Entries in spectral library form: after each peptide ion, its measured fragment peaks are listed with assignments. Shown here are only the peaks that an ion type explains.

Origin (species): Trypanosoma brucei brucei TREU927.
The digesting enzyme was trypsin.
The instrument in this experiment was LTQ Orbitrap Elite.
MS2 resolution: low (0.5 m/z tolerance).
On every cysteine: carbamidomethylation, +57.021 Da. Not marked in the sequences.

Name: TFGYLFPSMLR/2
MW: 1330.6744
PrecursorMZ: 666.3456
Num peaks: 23
221.1 238 a2
249.2 166 b2
306.1 160 b3
441.2 179 a4
451.2 90 b4-H2O
469.2 175 b4
554.3 116 a5
564.3 401 b5-H2O
582.3 225 b5
603.4 986 y5
604.4 173 y5 isotope
616.2 78 y10²⁺
711.4 279 b6-H2O
729.3 257 b6
730.2 88 b6 isotope
733.4 88 y6-NH3
750.4 999 y6
751.5 207 y6 isotope
863.6 600 y7
864.5 136 y7 isotope
1026.6 84 y8
1083.6 318 y9
1084.6 95 y9 isotope
P(correct): 99%

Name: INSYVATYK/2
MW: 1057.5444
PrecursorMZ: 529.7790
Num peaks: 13
211.1 39 b2-NH3
228.1 175 b2
461.1 32 b4-NH3
482.3 80 y4
520.9 999 parent-H2O²⁺
581.4 109 y5
582.4 48 y5 isotope
744.5 47 y6
813.5 48 y7-H2O
831.4 315 y7
832.5 107 y7 isotope
945.5 46 y8
946.6 32 y8 isotope
P(correct): 99%

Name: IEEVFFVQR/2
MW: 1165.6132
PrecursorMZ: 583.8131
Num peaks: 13
243.2 412 b2
303.2 172 y2
372.3 217 b3
402.3 292 y3
471.3 328 b4
549.3 557 y4
550.3 156 y4 isotope
618.4 204 b5
696.4 999 y5
697.5 233 y5 isotope
795.5 372 y6
924.5 808 y7
925.6 210 y7 isotope
P(correct): 99%

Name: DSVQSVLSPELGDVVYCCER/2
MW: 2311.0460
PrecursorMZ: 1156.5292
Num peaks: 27
598.2 79 b6-H2O
624.3 181 y4
711.4 59 b7-H2O
729.5 82 b7
787.4 417 y5
788.4 116 y5 isotope
798.5 113 b8-H2O
816.6 128 b8
886.4 224 y6
887.5 52 y6 isotope
985.5 172 y7
1006.1 72 y17²⁺
1100.7 65 y8
1137.8 54 b11-H2O
1138.7 65 b11-NH3
1270.6 106 y10
1271.7 51 y10 isotope
1399.7 61 y11
1496.7 999 y12
1497.8 803 y12 isotope
1507.9 47 b15-H2O
1525.9 132 b15
1583.8 694 y13
1584.8 436 y13 isotope
1679.7 47 y14-NH3
1696.9 247 y14
1698.0 222 y14 isotope
P(correct): 99%

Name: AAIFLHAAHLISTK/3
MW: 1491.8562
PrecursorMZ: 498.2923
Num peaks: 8
403.3 83 b4
451.2 805 y12³⁺
466.9 113 b9²⁺
480.2 277 y9-H2O²⁺
489.4 580 y9²⁺
546.0 350 y10²⁺
619.6 999 y11²⁺
676.2 934 y12²⁺
P(correct): 99%